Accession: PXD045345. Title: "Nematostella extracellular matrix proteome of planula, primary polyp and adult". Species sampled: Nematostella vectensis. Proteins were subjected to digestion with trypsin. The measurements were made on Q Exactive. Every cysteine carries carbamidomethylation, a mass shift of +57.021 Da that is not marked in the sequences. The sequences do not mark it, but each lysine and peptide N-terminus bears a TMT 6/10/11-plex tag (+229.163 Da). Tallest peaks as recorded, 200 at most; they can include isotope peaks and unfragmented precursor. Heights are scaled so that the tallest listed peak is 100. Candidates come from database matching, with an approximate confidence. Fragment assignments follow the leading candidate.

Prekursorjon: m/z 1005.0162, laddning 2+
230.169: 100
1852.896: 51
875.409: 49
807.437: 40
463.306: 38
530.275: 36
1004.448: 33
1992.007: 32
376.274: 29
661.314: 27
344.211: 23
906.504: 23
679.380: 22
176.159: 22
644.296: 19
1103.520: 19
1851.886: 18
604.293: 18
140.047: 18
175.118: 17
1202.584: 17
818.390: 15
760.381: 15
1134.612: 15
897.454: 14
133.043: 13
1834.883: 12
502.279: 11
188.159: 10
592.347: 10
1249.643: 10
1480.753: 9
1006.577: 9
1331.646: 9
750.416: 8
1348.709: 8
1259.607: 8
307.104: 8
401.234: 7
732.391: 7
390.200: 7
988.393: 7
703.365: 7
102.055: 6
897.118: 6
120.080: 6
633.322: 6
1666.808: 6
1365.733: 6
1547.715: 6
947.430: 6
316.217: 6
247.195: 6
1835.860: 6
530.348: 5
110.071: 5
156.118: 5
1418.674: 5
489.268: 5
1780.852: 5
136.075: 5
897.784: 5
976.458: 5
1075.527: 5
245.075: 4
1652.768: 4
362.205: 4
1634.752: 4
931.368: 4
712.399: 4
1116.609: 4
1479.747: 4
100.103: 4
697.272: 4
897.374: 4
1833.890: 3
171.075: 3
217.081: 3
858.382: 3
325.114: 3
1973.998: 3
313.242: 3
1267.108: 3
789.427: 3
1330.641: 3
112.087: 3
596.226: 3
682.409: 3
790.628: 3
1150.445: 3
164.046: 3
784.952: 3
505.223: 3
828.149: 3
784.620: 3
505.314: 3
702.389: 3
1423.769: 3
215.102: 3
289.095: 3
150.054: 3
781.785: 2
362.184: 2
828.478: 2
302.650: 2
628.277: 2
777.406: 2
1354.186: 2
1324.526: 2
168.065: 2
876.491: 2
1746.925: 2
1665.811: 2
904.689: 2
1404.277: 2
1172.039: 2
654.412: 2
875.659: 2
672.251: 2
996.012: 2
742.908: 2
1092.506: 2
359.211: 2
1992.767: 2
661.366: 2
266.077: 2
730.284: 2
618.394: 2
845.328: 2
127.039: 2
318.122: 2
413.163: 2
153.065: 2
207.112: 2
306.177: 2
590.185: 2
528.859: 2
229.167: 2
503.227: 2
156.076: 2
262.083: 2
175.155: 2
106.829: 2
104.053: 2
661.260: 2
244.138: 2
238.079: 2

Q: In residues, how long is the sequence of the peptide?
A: Residue count: 15.

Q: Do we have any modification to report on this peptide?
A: Negative.

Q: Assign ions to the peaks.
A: 230.169: intact tag | 875.409: b6 | 807.437: y6 | 463.306: y2 | 530.275: b3 | 376.274: y1 | 661.314: b4 | 344.211: b1 | 906.504: y7 | 679.380: y4 | 1103.520: b8 | 1202.584: b9 | 760.381: b5 | 1134.612: y9 | 502.279: a3 | 592.347: y3 | 1249.643: y10 | 750.416: y5 | 1348.709: y11 | 1259.607: b10 | 401.234: b2 | 732.391: a5 | 102.055: imm E | 633.322: a4 | 316.217: a1 | 1075.527: a8 | 245.075: int(DE) | 1116.609: y9-H2O | 1479.747: y12 | 217.081: int(SE) | 858.382: b6-NH3 | 789.427: y6-H2O | 1330.641: b11 | 215.102: int(VD) | 1665.811: y14 | 996.012: parent-H2O++ | 661.366: y4-H2O | 104.053: imm M

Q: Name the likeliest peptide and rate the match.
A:
#1 NGEMVDEVVGASESK, probability 0.99

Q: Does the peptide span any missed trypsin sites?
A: No site was missed.

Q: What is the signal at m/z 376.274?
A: The ion y1 gives the peak at m/z 376.274; it corresponds to the last residue (K), charge 1+.

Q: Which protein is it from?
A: Thioredoxin (NEMVEDRAFT_v1g236543, A7RQN2), residues 79 to 93.

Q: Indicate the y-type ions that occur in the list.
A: y1, y2, y3, y4, y5, y6, y7, y9, y10, y11, y12 and y14.